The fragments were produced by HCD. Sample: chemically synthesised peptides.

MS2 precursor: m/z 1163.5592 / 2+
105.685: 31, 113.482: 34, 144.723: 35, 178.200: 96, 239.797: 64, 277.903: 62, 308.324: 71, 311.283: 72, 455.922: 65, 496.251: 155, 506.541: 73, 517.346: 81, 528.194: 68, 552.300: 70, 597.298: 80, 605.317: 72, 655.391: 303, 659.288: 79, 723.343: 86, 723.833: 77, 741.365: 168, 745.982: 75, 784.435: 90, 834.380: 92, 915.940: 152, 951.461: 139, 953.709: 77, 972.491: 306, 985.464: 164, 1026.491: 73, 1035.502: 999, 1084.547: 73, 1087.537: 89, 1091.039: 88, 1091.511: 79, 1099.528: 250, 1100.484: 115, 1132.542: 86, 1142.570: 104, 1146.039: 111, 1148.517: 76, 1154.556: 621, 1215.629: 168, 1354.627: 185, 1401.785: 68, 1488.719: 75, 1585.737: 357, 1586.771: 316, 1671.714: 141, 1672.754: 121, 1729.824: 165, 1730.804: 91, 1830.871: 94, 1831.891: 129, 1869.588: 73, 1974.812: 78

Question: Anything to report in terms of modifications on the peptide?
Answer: None.

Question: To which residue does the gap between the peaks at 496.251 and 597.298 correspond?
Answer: Taking the difference yields 101.047, in agreement with threonine (T), residue mass 101.048.

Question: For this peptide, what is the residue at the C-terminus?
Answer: R (arginine).

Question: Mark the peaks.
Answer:
b6: 496.251
b7: 597.298
y6: 655.391
b9-H2O: 723.343
b9: 741.365
y7: 784.435
y18²⁺: 915.940
y19²⁺: 951.461
y9: 972.491
y21-H2O²⁺: 1026.491
y21²⁺: 1035.502
y10: 1087.537
y22²⁺: 1099.528
precursor-H2O²⁺: 1154.556
y11: 1215.629
b15: 1354.627
y14: 1488.719
y15: 1585.737
b18: 1671.714
y17: 1729.824
y18: 1830.871

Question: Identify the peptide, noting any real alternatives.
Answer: AGQPAATGSPSADKDGMEPNVVAR [confident, 99%]

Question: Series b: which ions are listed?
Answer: b6, b7, b9, b15 and b18.

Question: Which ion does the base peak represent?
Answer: The ion at m/z 1035.502 is y21²⁺, corresponding to the last 21 residues (PAATGSPSADKDGMEPNVVAR), charge 2+.